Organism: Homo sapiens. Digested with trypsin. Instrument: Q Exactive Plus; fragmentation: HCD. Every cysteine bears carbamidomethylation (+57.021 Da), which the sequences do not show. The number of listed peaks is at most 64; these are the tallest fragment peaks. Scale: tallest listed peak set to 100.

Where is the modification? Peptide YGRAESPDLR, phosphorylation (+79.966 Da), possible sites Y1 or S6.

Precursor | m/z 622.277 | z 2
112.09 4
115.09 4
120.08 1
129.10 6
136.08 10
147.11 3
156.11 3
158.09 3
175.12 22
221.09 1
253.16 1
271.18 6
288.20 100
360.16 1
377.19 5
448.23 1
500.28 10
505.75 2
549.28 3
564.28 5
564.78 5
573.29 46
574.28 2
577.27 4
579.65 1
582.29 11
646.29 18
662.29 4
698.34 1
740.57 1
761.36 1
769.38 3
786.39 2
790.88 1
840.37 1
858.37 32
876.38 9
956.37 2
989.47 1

Modified at S6: YGRAES(ph)PDLR. b2 at 221.09, b3 at 377.19 and b5 at 577.27: consistent with S6, not with Y1.

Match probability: 99%
Identified fragments:
R-NH3 immonium 112.09
Y immonium 136.08
y1-NH3 158.09
y1 175.12
b2 221.09
y2-NH3 271.18
y2 288.20
b3-NH3 360.16
b3 377.19
b4 448.23
y4 500.28
a5 549.28
precursor-H3PO4 2+ 573.29
b5 577.27
b6-H3PO4 646.29
y6-H3PO4 698.34
y7-H3PO4 769.38
b8-H3PO4 858.37